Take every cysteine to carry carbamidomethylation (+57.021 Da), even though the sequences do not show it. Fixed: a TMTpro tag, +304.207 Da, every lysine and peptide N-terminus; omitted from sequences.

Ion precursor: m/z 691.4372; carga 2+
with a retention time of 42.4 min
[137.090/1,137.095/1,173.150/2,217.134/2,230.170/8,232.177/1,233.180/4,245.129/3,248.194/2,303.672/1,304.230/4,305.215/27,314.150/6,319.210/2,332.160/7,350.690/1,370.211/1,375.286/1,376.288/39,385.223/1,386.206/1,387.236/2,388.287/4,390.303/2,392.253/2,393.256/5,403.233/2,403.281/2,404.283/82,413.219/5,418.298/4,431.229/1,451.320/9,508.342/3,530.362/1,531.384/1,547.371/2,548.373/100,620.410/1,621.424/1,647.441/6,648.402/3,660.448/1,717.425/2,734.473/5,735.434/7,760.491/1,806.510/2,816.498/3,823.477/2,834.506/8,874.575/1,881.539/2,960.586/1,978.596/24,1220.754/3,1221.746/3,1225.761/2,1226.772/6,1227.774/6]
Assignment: VPFSVPK
Certainty: near certain
Modifications: only the fixed ones
Chemical formula: C54[13C]14H110N10[15N]4O15
Monoisotopic mass: 1380.8626 Da
Intensity explained: 79%
Bonds covered: 6 of 6
Source protein: Interferon-induced 35 kDa protein (IFI35, P80217)
Position in protein: 41-47
Measured neutral mass: 1380.860 Da
Identified fragments:
- 548.37: y2
- 404.28: b1
- 376.29: a1
- 305.22: cleaved tag
- 978.60: y6
- 451.32: y1
- 834.51: b5
- 735.43: b4
- 332.16: internal-PFS
- 314.15: internal-PFS-18
- 647.44: y3
- 734.47: y4
- 816.50: b5-18
- 245.13: internal-PF
- 648.40: b3
- 217.13: internal-PF-28
- 717.43: b4-18
- 806.51: a5
- 881.54: y5
- 620.41: a3
- 960.59: y6-18
- 431.23: internal-PFSV
- 530.36: y2-18

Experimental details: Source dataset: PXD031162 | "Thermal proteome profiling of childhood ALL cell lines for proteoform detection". The sample was prepared from Homo sapiens. The protein sample was treated with trypsin for digestion. These are HCD spectra acquired on Q Exactive HF.